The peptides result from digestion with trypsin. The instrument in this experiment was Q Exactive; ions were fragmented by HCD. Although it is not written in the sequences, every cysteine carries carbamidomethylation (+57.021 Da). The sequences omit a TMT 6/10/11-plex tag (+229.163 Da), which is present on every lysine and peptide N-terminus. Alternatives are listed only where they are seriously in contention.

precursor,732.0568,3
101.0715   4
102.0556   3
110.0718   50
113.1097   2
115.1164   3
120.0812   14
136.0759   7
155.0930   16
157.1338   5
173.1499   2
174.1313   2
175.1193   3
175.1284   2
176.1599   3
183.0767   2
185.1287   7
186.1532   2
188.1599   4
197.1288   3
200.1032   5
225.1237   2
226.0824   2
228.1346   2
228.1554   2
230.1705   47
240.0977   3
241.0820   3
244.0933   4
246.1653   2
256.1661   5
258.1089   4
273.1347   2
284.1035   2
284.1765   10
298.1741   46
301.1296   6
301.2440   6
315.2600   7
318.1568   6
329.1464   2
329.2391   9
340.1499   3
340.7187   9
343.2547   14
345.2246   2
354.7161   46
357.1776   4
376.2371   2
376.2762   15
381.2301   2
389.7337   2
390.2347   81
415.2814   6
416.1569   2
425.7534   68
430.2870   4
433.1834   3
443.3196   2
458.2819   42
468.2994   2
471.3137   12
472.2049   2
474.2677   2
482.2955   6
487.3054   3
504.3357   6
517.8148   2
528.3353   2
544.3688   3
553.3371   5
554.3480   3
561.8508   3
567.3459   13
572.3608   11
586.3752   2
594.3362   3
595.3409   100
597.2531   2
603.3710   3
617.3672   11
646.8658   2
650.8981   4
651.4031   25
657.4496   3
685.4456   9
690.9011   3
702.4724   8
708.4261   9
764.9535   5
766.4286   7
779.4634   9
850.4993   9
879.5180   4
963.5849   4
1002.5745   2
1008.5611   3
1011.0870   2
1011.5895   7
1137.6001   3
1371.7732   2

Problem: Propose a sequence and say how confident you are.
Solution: VEHIAALAQELNELDYH (very likely)

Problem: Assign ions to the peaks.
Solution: b1 +V at 329.2391 | b2 +E at 458.2819 | b3 +H at 595.3409 | b3++ at 298.1741 | b4 +I at 708.4261 | b4++ at 354.7161 | b5 +A at 779.4634 | b5++ at 390.2347 | b6 +A at 850.4993 | b6++ at 425.7534 | b7 +L at 963.5849 | b7++ at 482.2955 | b8++ +A at 517.8148 | y2-H2O at 301.1296 | y3-H2O at 416.1569 | b5-H2O++ at 381.2301 | a1 at 301.2440 | a2 at 430.2870 | a3 at 567.3459 | internal IA-CO at 157.1338 | internal IA at 185.1287 | internal AQ at 200.1032 | internal NE-H2O at 226.0824 | internal LN at 228.1346 | internal QE-H2O at 240.0977 | internal NE at 244.0933 | internal IAA at 256.1661 | internal QE at 258.1089 | internal AQE at 329.1464 | internal ELN at 357.1776 | internal NELD at 472.2049 | immonium Q at 101.0715 | immonium E at 102.0556 | immonium H at 110.0718 | immonium Y at 136.0759 | intact tag at 230.1705